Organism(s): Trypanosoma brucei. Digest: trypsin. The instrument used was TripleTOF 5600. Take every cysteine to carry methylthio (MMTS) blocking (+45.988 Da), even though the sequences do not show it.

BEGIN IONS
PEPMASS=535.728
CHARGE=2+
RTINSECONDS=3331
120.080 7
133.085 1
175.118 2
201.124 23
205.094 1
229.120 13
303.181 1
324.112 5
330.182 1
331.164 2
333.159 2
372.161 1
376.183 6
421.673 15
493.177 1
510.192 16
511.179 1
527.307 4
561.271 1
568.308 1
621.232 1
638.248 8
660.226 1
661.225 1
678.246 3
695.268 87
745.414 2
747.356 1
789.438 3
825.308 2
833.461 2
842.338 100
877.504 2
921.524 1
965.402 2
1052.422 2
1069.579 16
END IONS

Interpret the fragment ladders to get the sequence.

Precursor m/z = 535.728, charge = 2+, neutral mass = 1069.441 Da.

Start at 19.018 (water plus a proton) and follow the y series from the C-terminus:
y1 175.118: +156.100 = R
y2 324.112: +148.994 = C(+45.99)
y3 510.192: +186.080 = W
y4 638.248: +128.056 = Q
y5 695.268: +57.020 = G
y6 842.338: +147.070 = F
Mass difference, last y ion to MH+: 228.11 = possibly D + L/I, or E + V, or M + P (order not shown)

b ladder, read from the N-terminal end, beginning with a proton (1.007):
b2 229.120: +228.113 = possibly D + L/I, or E + V, or M + P (order not shown)
b3 376.183: +147.063 = F
b5 561.271: +185.088 = possibly A + N, or G + Q (order not shown)
The whole peptide (MH+ - H2O) lies 491.17 above the last b ion, matching a gap of unknown composition

Partial sequence: [228.113 Da]FGQWCR.

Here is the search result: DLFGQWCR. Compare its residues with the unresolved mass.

The gap of 228.113 is DL, calculated 228.111.
Peptide mass: 1069.447 Da (calculated).

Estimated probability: 99%
Assigned peaks:
175.118	y_1
324.112	y_2
510.192	y_3
638.248	y_4
695.268	y_5
842.338	y_6
421.673	y_6++
229.120	b_2
376.183	b_3
561.271	b_5
621.232	y_4-NH3
678.246	y_5-NH3
825.308	y_6-NH3
201.124	a_2
205.094	int. FG
372.161	int. GQW
120.080	immonium F